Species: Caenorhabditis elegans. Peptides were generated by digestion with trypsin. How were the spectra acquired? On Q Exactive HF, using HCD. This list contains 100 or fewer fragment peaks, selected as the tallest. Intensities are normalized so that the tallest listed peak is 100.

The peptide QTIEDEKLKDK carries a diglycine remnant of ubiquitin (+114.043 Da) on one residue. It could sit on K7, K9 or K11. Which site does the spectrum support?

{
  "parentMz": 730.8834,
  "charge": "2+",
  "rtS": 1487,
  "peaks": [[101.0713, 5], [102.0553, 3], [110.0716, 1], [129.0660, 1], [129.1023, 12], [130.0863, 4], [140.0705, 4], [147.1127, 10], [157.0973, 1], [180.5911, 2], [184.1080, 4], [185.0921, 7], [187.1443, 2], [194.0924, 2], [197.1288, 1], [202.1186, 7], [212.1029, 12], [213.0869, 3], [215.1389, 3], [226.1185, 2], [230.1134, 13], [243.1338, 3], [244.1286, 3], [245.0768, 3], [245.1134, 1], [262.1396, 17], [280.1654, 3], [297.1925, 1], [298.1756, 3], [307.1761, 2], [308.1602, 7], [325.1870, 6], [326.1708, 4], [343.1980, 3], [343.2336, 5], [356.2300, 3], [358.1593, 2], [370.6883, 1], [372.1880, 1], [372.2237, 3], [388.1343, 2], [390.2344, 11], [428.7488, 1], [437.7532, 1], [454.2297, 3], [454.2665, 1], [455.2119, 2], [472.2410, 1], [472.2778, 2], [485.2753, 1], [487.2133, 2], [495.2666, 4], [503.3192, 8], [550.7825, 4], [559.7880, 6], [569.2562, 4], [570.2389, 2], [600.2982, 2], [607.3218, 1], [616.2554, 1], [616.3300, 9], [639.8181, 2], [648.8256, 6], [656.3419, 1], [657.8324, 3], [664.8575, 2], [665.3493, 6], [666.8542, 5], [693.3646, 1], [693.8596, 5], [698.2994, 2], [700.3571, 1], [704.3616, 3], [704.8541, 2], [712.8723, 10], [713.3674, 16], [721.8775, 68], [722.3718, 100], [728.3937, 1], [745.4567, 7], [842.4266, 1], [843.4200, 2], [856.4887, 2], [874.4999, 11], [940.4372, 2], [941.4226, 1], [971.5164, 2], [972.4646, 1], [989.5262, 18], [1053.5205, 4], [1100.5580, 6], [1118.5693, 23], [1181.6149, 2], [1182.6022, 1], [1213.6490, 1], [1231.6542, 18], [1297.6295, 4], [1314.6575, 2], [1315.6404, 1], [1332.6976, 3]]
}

The assignment to K7 agrees with y(3) at 390.2344 and y(4) at 503.3192, while the assignment to K9 does not. Ion evidence (y(1) at 147.1127, y(2) at 262.1396 and y(3) at 390.2344) fits K7, not K11. The peptide is QTIEDEK[GG]LKDK; the site is K7.

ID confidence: 0.99
Fragment ions: 101.0713 = a(1); 102.0553 = imm. E; 129.1023 = y(1)-H2O; 130.0863 = y(1)-NH3; 147.1127 = y(1); 187.1443 = TI-CO internal; 197.1288 = TI-H2O internal; 202.1186 = a(2); 212.1029 = b(2)-H2O; 213.0869 = b(2)-NH3; 215.1389 = TI internal; 230.1134 = b(2); 243.1338 = IE internal; 244.1286 = y(2)-H2O; 245.0768 = ED internal; 245.1134 = y(2)-NH3; 262.1396 = y(2); 325.1870 = b(3)-H2O; 326.1708 = b(3)-NH3; 343.1980 = b(3); 356.2300 = K[GG]L internal; 358.1593 = IED internal; 372.1880 = EK[GG] internal; 372.2237 = y(3)-H2O; 390.2344 = y(3); 428.7488 = y(6)-H2O^2; 437.7532 = y(6)^2; 454.2297 = b(4)-H2O; 455.2119 = b(4)-NH3; 472.2410 = b(4); 485.2753 = EK[GG]L internal; 487.2133 = DEK[GG] internal; 495.2666 = y(7)^2; 503.3192 = y(4); 550.7825 = y(8)-H2O^2; 559.7880 = y(8)^2; 569.2562 = b(5)-H2O; 570.2389 = b(5)-NH3; 600.2982 = DEK[GG]L internal; 607.3218 = y(9)-H2O^2; 616.2554 = EDEK[GG] internal; 616.3300 = y(9)^2; 648.8256 = b(10)-H2O^2; 657.8324 = b(10)^2; 666.8542 = y(10)^2; 698.2994 = b(6)-H2O; 721.8775 = prec-H2O^2; 722.3718 = prec-NH3^2; 745.4567 = y(5); 856.4887 = y(6)-H2O; 874.4999 = y(6); 940.4372 = b(7)-H2O; 941.4226 = b(7)-NH3; 971.5164 = y(7)-H2O; 989.5262 = y(7); 1053.5205 = b(8)-H2O; 1100.5580 = y(8)-H2O; 1118.5693 = y(8); 1181.6149 = b(9)-H2O; 1182.6022 = b(9)-NH3; 1213.6490 = y(9)-H2O; 1231.6542 = y(9); 1297.6295 = b(10)-NH3; 1314.6575 = b(10); 1332.6976 = y(10)